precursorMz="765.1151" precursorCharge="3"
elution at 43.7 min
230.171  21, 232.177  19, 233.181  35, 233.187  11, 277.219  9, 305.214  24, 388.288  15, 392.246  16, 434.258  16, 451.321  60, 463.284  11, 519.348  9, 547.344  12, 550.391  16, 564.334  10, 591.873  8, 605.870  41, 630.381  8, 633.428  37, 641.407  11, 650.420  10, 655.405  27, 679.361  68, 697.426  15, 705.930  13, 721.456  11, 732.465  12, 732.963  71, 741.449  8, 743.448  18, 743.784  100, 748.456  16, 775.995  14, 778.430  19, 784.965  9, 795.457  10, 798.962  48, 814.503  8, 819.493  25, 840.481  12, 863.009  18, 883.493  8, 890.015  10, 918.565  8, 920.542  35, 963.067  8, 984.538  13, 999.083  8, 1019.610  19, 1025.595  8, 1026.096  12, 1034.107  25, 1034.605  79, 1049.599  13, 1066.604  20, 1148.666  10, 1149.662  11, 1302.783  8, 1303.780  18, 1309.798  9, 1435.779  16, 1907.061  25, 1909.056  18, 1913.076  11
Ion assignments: y1 at 451.321 | y2 at 550.391 | y3 at 697.426 | y5 at 883.493 | y6 at 984.538 | b1 at 392.246 | b2 at 463.284 | b3 at 564.334 | b4 at 679.361 | b5 at 778.430 | b6++ at 605.870 | b7 at 1309.798 | b7++ at 655.405 | b8++ at 705.930 | b9++ at 741.449 | b10++ at 798.962 | y3-CH4SO at 633.428 | y4-CH4SO at 748.456 | y5-CH4SO at 819.493 | y6-CH4SO at 920.542 | y7-CH4SO at 1019.610 | parent-CH4SO+++ at 743.784 | whole tag at 305.214
Rank 1: (tmtpro)-SATDVK(tmtpro)VTADM(ox)VK(tmtpro) (99%)
Molecular formula: C81[13C]21H176N18[15N]6O31S
Monoisotopic mass: 2292.3181 Da
Precursor error: +2.4 ppm
Source protein: Laminin subunit beta-1 (Lamb1, P02469)
Residues: 1584-1596
Order not fixed by the main ion series: none

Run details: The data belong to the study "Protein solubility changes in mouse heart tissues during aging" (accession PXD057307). Sample source (organism): Mus musculus. The sample: material: heart tissue; fraction: 40. Proteins were digested with trypsin. Instrument: Q Exactive HF; fragmentation: HCD.